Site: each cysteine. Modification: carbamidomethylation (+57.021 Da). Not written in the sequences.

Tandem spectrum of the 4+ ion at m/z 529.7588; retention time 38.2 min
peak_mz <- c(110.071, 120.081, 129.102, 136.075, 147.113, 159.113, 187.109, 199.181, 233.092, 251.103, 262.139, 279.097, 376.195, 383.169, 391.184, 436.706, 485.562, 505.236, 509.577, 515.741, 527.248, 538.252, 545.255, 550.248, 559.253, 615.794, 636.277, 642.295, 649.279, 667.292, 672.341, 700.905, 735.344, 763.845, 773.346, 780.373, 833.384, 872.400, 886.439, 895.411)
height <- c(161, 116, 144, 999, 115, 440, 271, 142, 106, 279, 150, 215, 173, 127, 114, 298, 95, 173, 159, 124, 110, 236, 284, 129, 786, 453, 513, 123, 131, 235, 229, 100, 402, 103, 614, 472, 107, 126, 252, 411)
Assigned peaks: 376.195 [y4]; 505.236 [y5]; 636.277 [y6]; 735.344 [y7]; 872.400 [y8]; 436.706 [y8++]; 515.741 [y10++]; 559.253 [y11++]; 615.794 [y12++]; 672.341 [y13++]; 187.109 [b2]; 545.255 [b5]; 773.346 [b7]; 886.439 [b8]; 550.248 [y11-H2O++]; 527.248 [b5-H2O]; 159.113 [a2]; 383.169 [int. SGTH]; 110.071 [H immonium]
Sequences that fit:
  SVDKDPMLLSGTHVMEGSGR: 0.99
Error: -1.3 ppm; Matched intensity: 55%; Bond coverage: 11 of 19; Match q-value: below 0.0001; Order not fixed by the main ion series: S1-V2, D3-D5, P6-M7, G11-T12, G17-R20
Likely co-fragmented peptide: YDIEFEDK, 2+, precursor 529.74. Ions: 147.113 [y1]; 262.139 [y2]; 279.097 [b2]; 391.184 [y3]; 538.252 [y4]; 667.292 [y5]; 780.373 [y6]

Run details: Species in the dataset: Homo sapiens and Mus musculus. Conditions of this sample: strain: C57BL/6; material: cerebellum; genotype: wild type; extract: whole tissue lysate (8 M urea); method: Orbitrap Exploris 480. The protein sample was treated with trypsin for digestion. These are HCD spectra.